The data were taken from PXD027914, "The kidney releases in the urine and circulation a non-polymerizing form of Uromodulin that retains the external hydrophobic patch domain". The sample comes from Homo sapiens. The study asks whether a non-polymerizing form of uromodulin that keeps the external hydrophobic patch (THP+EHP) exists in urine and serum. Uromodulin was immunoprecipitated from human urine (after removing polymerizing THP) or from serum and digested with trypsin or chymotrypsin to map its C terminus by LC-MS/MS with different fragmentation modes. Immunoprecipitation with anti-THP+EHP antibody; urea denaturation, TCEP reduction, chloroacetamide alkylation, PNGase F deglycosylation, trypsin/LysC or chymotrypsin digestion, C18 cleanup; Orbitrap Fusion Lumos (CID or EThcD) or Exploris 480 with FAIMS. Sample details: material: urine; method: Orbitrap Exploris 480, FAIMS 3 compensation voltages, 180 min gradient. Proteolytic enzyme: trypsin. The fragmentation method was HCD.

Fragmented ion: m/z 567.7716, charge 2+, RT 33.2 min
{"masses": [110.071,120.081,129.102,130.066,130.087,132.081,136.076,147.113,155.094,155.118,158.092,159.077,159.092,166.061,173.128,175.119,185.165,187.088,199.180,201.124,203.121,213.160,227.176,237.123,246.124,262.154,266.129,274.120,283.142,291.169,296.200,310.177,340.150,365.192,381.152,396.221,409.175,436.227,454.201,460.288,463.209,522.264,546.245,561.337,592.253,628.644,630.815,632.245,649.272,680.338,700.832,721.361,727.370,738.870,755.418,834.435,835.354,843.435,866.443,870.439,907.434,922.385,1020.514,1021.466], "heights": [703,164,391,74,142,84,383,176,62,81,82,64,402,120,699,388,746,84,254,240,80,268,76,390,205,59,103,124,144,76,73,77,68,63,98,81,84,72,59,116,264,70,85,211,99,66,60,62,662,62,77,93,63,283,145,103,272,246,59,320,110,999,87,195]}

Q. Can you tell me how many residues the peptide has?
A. It contains 10 residues.

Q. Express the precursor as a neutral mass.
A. Taking the proton mass 1.00728 off the m/z and then multiplying by 2 gives 1133.529 Da.

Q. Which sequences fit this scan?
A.
* IVSWGEGC[Carbamidomethyl]AR 0.99

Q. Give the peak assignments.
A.
158.092	y1-NH3
159.092	imm. W
175.119	y1
185.165	a2
213.160	b2
409.175	y7-H2O++
463.209	y4
592.253	y5
632.245	y6-NH3
649.272	y6
835.354	y7
922.385	y8

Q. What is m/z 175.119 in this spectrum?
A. mz=175.119; ion=y1; description=the last residue (R), charge 1+

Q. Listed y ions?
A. y1, y4, y5, y6, y7 and y8.

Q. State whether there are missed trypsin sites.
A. No site was missed.